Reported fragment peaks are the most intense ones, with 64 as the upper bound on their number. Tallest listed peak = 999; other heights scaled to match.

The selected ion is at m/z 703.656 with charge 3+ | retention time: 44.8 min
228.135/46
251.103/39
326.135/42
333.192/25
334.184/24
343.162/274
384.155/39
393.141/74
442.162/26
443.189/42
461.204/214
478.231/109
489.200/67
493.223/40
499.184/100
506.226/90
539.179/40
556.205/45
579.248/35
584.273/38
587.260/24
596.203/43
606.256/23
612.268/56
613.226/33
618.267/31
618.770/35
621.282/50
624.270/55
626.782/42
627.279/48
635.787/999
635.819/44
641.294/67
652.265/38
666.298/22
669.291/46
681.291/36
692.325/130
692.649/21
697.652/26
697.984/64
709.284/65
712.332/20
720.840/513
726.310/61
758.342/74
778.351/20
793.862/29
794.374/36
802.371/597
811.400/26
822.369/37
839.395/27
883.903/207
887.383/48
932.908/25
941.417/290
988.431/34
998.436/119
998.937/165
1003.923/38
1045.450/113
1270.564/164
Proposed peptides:
* INDYYGLPQGTEHQC[Carbamidomethyl]WK, toss-up
* LNDYYGLPQGTEHQC[Carbamidomethyl]WK, toss-up
Mass alone cannot separate the I and L versions.
Measured neutral mass: 2107.946 Da
Peak identities, taking the likeliest candidate: 228.135 = b2, 326.135 = b3-NH3, 333.192 = y2, 343.162 = b3, 384.155 = YYG internal, 393.141 = NDY internal, 442.162 = DYY internal, 478.231 = a4, 489.200 = b4-NH3, 493.223 = y3, 499.184 = DYYG internal, 506.226 = b4, 556.205 = NDYY internal, 587.260 = y9(2+), 621.282 = y4, 626.782 = y10-H2O(2+), 627.279 = y10-NH3(2+), 635.787 = y10(2+), 641.294 = a5, 652.265 = b5-NH3, 669.291 = b5, 692.325 = y11(2+), 697.652 = precursor-H2O(3+), 697.984 = precursor-NH3(3+), 709.284 = b6-NH3, 712.332 = y12-NH3(2+), 720.840 = y12(2+), 726.310 = b6, 758.342 = y5, 793.862 = y13-NH3(2+), 802.371 = y13(2+), 811.400 = a7, 822.369 = b7-NH3, 839.395 = b7, 883.903 = y14(2+), 887.383 = y6, 932.908 = y15-NH3(2+), 941.417 = y15(2+), 988.431 = y7, 998.436 = y16(2+), 998.937 = y16(2+) isotope, 1045.450 = y8, 1270.564 = y10

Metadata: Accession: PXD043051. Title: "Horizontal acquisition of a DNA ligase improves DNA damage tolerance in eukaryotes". Sample organism: Adineta vaga. enzyme=trypsin. Tandem mass spectra were obtained on timsTOF Pro.